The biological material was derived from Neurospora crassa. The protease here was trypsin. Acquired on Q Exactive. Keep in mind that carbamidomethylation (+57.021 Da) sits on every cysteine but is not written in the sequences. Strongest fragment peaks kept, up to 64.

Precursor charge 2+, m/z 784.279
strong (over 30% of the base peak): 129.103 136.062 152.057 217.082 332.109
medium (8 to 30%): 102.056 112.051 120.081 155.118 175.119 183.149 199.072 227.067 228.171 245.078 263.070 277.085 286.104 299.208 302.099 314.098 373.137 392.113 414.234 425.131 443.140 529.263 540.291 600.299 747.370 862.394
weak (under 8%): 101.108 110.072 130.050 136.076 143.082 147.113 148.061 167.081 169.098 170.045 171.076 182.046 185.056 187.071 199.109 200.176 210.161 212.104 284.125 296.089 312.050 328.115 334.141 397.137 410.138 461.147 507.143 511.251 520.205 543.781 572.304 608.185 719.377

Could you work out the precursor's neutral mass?
1566.543 Da, obtained as 2 × (m/z − 1.00728).

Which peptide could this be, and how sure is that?
KVADDAFDM(ox)EDS(ph)E
How sure: 99%

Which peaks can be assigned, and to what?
{"148.061": "y1", "228.171": "b2", "299.208": "b3", "414.234": "b4", "529.263": "b5", "600.299": "b6", "747.370": "b7", "862.394": "b8", "130.050": "y1-H2O", "217.082": "y2-H3PO4", "332.109": "y3-H3PO4", "461.147": "y4-H3PO4", "608.185": "y5-H3PO4", "210.161": "b2-H2O", "511.251": "b5-H2O", "101.108": "a1", "200.176": "a2", "572.304": "a6", "719.377": "a7", "302.099": "ADD internal", "334.141": "DAF internal", "373.137": "ADDA internal", "392.113": "DM(ox)E internal", "410.138": "FDM(ox) internal", "507.143": "DM(ox)ED internal", "102.056": "immonium E", "120.081": "immonium F"}

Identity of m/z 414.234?
At m/z 414.234: b4, corresponding to the first 4 residues (KVAD), charge 1+.

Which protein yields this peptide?
DNA topoisomerase 2 (NCU06338, V5IMJ3), residues 1982 to 1994.

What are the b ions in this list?
b2, b3, b4, b5, b6, b7 and b8.

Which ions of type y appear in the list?
y1.